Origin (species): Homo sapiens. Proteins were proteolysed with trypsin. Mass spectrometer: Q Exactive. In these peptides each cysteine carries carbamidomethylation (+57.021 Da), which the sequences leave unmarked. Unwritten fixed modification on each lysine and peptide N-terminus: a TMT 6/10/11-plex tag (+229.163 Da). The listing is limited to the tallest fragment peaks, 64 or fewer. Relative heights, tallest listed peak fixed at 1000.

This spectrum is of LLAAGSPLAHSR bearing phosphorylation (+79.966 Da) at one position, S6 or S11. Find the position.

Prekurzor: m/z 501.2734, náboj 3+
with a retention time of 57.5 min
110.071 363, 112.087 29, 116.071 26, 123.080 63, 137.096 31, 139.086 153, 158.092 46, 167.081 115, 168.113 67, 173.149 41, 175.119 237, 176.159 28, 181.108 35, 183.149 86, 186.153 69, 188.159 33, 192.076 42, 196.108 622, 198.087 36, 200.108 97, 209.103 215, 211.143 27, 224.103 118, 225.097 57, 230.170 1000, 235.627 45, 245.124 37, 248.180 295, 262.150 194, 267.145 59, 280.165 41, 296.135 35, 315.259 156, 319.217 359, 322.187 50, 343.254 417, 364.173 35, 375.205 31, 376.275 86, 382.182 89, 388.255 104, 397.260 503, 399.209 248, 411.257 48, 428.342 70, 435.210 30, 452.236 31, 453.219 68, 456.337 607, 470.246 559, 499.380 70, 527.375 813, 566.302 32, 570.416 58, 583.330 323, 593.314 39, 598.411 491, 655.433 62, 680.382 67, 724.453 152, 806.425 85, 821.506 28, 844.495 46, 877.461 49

The modification sits at S6, so the peptide is LLAAGS(ph)PLAHSR. On the basis of y3 at 399.209, y4 at 470.246 and y5 at 583.330, the site that fits is S6, not S11.

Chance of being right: 99%
Annotated peaks: y1 175.119; y2 262.150; y3 399.209; y3++ 200.108; y4 470.246; y4++ 235.627; y5 583.330; y6 680.382; b1 343.254; b2 456.337; b3 527.375; b4 598.411; b5 655.433; y1-NH3 158.092; y2-NH3 245.124; y3-NH3 382.182; y4-H2O 452.236; y4-NH3 453.219; y5-NH3 566.302; y7-H3PO4++ 375.205; y8-H3PO4 806.425; y9-H3PO4 877.461; b6-H3PO4 724.453; b7-H3PO4 821.506; a1 315.259; a2 428.342; a3 499.380; a4 570.416; int(AH-CO) 181.108; int(PL-CO) 183.149; int(AH) 209.103; int(PL) 211.143; int(HS) 225.097; int(AHS) 296.135; int(LAH) 322.187; Imm-H 110.071; Imm-R-NH3 112.087; cleaved tag 230.170